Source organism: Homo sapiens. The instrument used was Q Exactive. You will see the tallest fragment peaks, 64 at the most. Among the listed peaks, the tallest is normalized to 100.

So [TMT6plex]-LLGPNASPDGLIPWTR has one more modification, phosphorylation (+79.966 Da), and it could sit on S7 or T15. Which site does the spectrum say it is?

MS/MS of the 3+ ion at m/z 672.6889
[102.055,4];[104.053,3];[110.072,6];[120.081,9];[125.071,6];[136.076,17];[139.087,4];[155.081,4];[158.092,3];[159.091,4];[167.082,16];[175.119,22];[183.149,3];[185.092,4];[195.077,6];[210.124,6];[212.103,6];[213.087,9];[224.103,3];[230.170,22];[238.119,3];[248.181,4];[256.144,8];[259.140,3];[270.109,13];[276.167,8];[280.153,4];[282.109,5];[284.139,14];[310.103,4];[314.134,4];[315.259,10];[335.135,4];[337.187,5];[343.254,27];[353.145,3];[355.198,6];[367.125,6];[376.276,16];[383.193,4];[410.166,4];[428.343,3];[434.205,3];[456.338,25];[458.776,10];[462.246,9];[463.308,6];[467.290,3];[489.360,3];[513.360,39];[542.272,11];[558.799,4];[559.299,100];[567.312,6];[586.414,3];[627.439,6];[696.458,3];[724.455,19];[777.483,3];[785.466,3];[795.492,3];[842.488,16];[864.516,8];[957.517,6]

[TMT6plex]-LLGPNAS[Phospho]PDGLIPWTR, modified at S7. Ion(s) y3 at 462.246, y4 at 559.299 and y7 at 842.488: match for S7, no match for T15.

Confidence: confident, 99%
Peak annotations: 155.081 -> int GP | 158.092 -> y1-NH3 | 159.091 -> immonium W | 175.119 -> y1 | 185.092 -> int PD-CO | 212.103 -> int PN | 213.087 -> int PD | 230.170 -> tag ion | 256.144 -> int PW-CO | 259.140 -> y2-NH3 | 270.109 -> int PDG | 276.167 -> y2 | 280.153 -> y4^2 | 284.139 -> int PW | 315.259 -> a1 | 343.254 -> b1 | 383.193 -> int PDGL | 428.343 -> a2 | 456.338 -> b2 | 462.246 -> y3 | 513.360 -> b3 | 542.272 -> y4-NH3 | 559.299 -> y4 | 696.458 -> a5 | 724.455 -> b5 | 777.483 -> b6-H2O | 785.466 -> y6 | 795.492 -> b6 | 842.488 -> y7 | 864.516 -> b7-H3PO4 | 957.517 -> y8